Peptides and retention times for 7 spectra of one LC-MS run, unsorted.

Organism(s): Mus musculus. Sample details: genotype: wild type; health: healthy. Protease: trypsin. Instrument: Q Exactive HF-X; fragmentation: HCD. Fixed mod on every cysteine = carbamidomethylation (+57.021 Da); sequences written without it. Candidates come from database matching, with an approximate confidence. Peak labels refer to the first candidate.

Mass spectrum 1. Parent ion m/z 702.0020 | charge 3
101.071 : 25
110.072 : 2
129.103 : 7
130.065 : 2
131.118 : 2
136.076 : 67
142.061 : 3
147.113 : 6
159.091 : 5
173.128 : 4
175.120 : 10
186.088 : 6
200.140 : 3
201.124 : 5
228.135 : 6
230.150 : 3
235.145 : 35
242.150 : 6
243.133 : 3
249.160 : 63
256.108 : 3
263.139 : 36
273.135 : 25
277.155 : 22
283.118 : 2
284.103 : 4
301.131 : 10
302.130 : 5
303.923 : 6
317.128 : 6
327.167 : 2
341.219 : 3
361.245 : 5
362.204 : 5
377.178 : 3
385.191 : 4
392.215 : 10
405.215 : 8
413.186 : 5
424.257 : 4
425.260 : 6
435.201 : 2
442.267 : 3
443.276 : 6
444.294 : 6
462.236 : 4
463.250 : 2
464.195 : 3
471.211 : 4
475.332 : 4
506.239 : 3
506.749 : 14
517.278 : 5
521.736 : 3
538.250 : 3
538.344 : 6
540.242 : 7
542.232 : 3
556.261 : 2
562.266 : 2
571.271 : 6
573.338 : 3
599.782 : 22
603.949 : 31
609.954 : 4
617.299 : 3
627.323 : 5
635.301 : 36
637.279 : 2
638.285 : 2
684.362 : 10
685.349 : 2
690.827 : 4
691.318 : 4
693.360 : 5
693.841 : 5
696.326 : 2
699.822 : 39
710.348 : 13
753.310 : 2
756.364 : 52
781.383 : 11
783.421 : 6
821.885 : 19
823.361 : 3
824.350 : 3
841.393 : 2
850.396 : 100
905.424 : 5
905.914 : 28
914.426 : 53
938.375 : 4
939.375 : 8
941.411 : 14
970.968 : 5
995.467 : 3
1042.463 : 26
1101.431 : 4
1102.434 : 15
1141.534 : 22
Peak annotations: y1 (175.120), y7 (627.323), y8 (783.421), y8^2 (392.215), y11^2 (506.749), y12 (1141.534), y12^2 (571.271), y13^2 (599.782), y14^2 (635.301), y15^2 (699.822), y16^2 (756.364), y17^2 (821.885), y18^2 (850.396), y19^2 (914.426), y19^3 (609.954), y20^2 (970.968), b2 (277.155), b3 (405.215), b4 (462.236), y11-17 (995.467), y12-18^2 (562.266), y18-18^2 (841.393), y19-18^2 (905.424), y19-17^2 (905.914), a2 (249.160), parent-17^3 (696.326), internal-QG (186.088), internal-LQ (242.150), internal-LE (243.133), internal-QGM (317.128), immonium Q (101.071), immonium Y (136.076)
Candidates: {"YLQGMLEAGEGGDRPGSGGPR": 0.99}
Probable second peptide in the scan: NWYDADMACQK, 2+, precursor 701.28. Ions: y1 (147.113), b2 (301.131), y3 (435.201), b3 (464.195), y4 (506.239), y5 (637.279), y8 (938.375), y9 (1101.431)
Retention time: 63.5 min

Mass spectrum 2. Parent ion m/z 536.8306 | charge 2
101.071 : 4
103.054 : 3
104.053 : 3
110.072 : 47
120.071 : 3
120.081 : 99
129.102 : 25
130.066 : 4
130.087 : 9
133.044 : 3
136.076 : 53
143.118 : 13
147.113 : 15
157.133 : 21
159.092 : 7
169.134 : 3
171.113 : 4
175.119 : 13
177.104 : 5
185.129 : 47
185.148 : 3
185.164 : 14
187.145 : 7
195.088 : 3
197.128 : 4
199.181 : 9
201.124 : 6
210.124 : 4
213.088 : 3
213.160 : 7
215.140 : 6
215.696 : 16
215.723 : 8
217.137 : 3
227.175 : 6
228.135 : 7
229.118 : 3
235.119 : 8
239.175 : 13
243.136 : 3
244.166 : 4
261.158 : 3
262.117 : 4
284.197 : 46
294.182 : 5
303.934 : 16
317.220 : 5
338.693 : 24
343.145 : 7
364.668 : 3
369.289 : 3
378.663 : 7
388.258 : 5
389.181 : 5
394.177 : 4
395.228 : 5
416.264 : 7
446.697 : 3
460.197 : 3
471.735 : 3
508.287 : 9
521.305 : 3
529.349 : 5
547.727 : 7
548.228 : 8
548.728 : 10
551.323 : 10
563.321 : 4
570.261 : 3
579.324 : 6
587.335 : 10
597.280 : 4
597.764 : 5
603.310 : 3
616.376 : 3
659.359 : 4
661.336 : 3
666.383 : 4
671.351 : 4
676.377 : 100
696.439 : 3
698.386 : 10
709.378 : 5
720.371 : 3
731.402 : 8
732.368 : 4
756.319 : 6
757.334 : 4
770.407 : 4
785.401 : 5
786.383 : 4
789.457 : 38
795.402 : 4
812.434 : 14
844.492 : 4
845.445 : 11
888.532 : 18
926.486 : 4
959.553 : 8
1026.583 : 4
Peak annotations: y1 (175.119), y3 (416.264), y4 (579.324), y5 (676.377), y5^2 (338.693), y6 (789.457), y7 (888.532), b2 (185.129), b3 (284.197), y5-17 (659.359), a2 (157.133), internal-PYQ (389.181), immonium Q (101.071), immonium Y (136.076)
Candidates: {"LAVLPYQLR": 0.99}
Probable second peptide in the scan: GGFNFYAGLK, 2+, precursor 537.27. Ions: y1 (147.113), b3 (262.117), y3 (317.220), y4 (388.258), y5 (551.323), y6 (698.386), b7 (757.334), y7 (812.434)
Retention time: 83.3 min

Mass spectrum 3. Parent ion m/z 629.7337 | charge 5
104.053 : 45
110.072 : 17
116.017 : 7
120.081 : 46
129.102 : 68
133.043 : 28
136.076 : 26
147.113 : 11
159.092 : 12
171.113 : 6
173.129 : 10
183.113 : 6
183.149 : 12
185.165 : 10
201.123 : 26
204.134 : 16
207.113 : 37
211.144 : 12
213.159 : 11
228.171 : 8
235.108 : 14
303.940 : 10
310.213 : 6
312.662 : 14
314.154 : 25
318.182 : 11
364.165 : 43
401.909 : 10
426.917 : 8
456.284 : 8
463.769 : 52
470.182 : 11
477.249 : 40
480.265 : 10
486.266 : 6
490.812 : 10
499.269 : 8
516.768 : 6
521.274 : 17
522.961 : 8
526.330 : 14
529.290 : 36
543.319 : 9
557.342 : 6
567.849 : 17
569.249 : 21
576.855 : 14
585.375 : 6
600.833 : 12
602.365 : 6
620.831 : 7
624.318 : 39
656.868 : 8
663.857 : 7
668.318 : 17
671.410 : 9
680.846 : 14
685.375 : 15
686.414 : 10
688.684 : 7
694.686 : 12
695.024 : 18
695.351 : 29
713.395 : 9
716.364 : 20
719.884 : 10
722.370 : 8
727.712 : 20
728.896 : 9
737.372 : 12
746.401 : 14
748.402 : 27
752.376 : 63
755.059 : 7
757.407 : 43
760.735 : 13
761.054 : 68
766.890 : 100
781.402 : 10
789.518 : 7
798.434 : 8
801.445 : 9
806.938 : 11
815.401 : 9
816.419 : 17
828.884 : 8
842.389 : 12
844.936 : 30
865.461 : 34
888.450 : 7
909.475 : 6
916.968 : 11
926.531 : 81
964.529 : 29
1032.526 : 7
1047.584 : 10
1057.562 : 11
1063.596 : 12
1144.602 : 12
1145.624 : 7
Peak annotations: y1 (147.113), y2 (204.134), y3 (364.165), y4 (477.249), y5 (624.318), y5^2 (312.662), y6 (695.351), y7 (752.376), y8 (865.461), y9 (964.529), y10 (1063.596), y11^2 (600.833), y12^2 (680.846), y13^2 (716.364), y14^2 (766.890), y15^2 (816.419), y16^2 (844.936), y17^2 (888.450), y18^2 (916.968), b2 (228.171), b4 (456.284), b5 (543.319), b6 (671.410), b9^2 (490.812), b10^2 (526.330), b11^2 (576.855), b12^2 (656.868), b13^2 (685.375), b14^2 (728.896), b14^3 (486.266), b15^2 (757.407), b16^2 (806.938), b20^3 (694.686), b21^3 (727.712), b22^3 (760.735), b23^3 (798.434), y1-18 (129.102), b2-17 (211.144), b11-18^2 (567.849), b14-18^2 (719.884), b15-18^2 (748.402), b20-18^2 (1032.526), internal-VA (171.113), internal-LS-28 (173.129), internal-LS-18 (183.113), internal-LV-28 (185.165), internal-LS (201.123), internal-LV (213.159), internal-PLV (310.213), internal-TACH (470.182), immonium H (110.072), immonium F (120.081), immonium C(cam) (133.043), b20^3 isotope (695.024)
Candidates: {"KVDLSKPLVATCGSGVTACHVVLGAFLCGK": 0.99}
Retention time: 95.7 min

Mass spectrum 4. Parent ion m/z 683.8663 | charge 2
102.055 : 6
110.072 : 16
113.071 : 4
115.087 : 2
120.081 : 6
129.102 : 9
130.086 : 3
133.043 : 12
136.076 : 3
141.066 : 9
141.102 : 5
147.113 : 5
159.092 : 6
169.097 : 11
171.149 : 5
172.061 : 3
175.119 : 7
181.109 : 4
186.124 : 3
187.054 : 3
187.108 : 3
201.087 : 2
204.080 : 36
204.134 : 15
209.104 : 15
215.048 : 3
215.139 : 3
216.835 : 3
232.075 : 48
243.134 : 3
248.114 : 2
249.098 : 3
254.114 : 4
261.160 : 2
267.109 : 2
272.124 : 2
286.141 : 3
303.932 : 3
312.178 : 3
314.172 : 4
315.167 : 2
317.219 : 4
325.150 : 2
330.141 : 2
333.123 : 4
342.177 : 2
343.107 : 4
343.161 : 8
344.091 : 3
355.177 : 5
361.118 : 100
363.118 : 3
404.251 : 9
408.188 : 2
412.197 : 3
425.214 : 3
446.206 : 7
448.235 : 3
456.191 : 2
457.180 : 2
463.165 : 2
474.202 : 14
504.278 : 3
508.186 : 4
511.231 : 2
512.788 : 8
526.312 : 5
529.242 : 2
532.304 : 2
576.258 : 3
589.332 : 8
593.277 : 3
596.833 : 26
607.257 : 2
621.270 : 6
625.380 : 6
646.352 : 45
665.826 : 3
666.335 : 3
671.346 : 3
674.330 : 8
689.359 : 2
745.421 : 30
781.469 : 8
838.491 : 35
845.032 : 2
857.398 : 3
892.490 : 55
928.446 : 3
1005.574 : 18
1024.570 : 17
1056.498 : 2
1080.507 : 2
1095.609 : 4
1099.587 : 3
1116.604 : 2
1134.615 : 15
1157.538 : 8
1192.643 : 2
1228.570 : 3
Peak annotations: y1 (175.119), y2 (312.178), y4 (526.312), y5 (625.380), y7 (781.469), y8 (838.491), y9 (1024.570), y9^2 (512.788), y10 (1095.609), y11^2 (596.833), b3 (272.124), b4 (343.161), b5 (529.242), y9-17^2 (504.278), b3-18 (254.114), b4-18 (325.150), b5-18 (511.231), a4 (315.167), internal-PAW (355.177), internal-PAWG (412.197), immonium H (110.072), immonium W (159.092)
Candidates: {"SSPAWGGVVTLHR": 0.99}
Retention time: 68.4 min

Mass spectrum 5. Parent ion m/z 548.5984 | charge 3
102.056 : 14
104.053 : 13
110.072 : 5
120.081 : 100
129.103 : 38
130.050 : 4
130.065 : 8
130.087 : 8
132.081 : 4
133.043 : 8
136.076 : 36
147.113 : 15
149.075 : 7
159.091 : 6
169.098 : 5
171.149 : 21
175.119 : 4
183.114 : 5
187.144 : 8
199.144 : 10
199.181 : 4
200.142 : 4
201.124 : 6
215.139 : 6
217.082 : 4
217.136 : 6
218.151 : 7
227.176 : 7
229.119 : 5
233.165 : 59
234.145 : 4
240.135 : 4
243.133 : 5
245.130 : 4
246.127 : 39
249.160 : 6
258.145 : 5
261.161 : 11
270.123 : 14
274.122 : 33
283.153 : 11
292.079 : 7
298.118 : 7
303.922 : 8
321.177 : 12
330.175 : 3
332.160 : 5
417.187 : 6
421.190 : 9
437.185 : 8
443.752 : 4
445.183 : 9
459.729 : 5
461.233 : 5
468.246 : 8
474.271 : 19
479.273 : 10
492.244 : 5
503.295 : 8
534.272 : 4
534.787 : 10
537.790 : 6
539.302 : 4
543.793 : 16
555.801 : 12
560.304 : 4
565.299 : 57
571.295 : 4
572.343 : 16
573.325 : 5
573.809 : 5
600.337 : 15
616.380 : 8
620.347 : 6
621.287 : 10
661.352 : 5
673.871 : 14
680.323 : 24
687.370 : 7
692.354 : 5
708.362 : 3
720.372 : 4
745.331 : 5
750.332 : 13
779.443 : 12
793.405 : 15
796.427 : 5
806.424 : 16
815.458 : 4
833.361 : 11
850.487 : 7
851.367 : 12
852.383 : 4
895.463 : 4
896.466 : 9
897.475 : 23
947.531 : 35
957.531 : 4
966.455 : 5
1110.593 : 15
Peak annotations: y1 (147.113), y2 (234.145), y3 (321.177), y4 (468.246), y5 (565.299), y5^2 (283.153), y6 (680.323), y7 (793.405), b2 (258.145), b4 (492.244), b5 (621.287), b6 (750.332), y1-18 (129.103), y1-17 (130.087), b2-18 (240.135), b7-18 (833.361), b7-18^2 (417.187), internal-PFS (332.160), immonium E (102.056), immonium F (120.081)
Candidates: {"KESFEETLDPFSSK": 0.99}
Probable second peptide in the scan: FICIYPAYLNNKK, 3+, precursor 548.63. Ions: b2 (261.161), b3 (421.190), y4 (503.295), b4 (534.272), y5 (616.380), y6 (779.443), y8 (947.531), y9 (1110.593)
Retention time: 79.9 min

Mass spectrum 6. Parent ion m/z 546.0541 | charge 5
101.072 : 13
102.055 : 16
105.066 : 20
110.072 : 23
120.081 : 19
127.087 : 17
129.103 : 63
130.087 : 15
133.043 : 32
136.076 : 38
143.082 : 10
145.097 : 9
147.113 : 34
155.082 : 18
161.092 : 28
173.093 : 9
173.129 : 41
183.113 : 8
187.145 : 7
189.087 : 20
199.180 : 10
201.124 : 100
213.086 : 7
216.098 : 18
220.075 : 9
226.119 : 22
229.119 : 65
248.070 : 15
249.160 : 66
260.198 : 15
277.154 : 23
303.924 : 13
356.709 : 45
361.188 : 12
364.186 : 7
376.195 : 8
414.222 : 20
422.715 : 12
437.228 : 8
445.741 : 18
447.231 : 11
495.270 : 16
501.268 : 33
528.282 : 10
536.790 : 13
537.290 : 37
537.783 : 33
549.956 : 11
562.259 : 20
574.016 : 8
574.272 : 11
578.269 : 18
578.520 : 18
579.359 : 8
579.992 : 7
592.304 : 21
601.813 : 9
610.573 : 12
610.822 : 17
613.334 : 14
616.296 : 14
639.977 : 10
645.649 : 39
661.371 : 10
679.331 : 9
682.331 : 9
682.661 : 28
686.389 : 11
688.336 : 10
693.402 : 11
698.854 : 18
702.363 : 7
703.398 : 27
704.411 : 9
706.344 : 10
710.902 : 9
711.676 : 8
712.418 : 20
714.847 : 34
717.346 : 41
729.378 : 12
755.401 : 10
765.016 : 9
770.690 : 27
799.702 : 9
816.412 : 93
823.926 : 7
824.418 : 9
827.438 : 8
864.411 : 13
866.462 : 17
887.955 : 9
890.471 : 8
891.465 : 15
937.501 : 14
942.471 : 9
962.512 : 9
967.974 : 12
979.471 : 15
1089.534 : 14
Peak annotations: y1 (147.113), y7 (712.418), y7^2 (356.709), y8 (827.438), y8^2 (414.222), y9 (942.471), y10 (1089.534), y11^2 (601.813), y12^3 (447.231), y13^2 (698.854), y14^2 (755.401), y15^2 (823.926), y17^2 (887.955), y17^3 (592.304), y18^2 (967.974), y18^3 (645.649), y19^3 (688.336), y20^3 (717.346), y21^3 (770.690), y22^3 (799.702), b2 (229.119), y1-18 (129.103), y1-17 (130.087), a2 (201.124), immonium Q (101.072), immonium E (102.055), immonium H (110.072), immonium F (120.081), immonium C(cam) (133.043)
Candidates: {"VETSCSQCGAHLGHIFDDGPRPTGK": 0.99}
Retention time: 56.7 min

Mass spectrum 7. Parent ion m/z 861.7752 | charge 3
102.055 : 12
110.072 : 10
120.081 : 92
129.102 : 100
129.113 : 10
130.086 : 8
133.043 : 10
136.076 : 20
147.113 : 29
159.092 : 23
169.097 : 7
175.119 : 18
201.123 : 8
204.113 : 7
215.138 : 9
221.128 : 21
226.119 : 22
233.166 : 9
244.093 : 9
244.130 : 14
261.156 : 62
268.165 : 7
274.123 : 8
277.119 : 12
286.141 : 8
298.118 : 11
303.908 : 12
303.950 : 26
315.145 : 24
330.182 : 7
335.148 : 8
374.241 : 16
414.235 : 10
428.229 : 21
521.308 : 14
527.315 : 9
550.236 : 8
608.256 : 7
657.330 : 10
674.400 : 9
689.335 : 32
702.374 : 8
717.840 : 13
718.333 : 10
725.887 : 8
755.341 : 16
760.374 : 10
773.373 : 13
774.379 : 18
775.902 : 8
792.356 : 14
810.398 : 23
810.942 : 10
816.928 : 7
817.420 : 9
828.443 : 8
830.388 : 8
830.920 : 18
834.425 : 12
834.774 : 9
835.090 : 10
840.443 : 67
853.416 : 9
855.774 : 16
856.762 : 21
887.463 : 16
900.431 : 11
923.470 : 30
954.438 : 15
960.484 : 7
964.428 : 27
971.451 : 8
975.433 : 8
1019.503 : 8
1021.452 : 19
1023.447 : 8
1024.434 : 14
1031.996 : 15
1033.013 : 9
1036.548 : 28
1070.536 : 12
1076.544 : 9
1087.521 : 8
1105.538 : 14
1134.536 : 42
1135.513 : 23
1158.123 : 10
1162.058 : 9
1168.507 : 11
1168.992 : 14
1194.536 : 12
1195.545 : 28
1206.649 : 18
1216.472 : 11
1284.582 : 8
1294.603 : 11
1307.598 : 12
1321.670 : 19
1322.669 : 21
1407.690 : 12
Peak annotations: y1 (147.113), y2 (261.156), y3 (374.241), y4 (521.308), y7 (923.470), y8 (1036.548), y10 (1206.649), y11 (1321.670), b4^2 (221.128), b6 (702.374), b8 (964.428), b9 (1021.452), b10 (1134.536), b12^2 (689.335), b13^2 (717.840), b14^2 (774.379), b15^2 (830.920), b16^2 (887.463), b18^2 (1031.996), b19^2 (1105.538), y1-18 (129.102), y1-17 (130.086), y2-17 (244.130), y6-18 (792.356), y8-17 (1019.503), b8-64 (900.431), b10-64 (1070.536), a1 (129.113), parent-64^3 (840.443), parent-18^3 (855.774), internal-DGL (286.141), internal-DGLK (414.235), internal-LCEF (550.236), immonium E (102.055), immonium F (120.081), immonium C(cam) (133.043), y11 isotope (1322.669)
Candidates: {"RIGNNFM(ox)DGLKDGIILCEFINK": 0.99}
Retention time: 99.2 min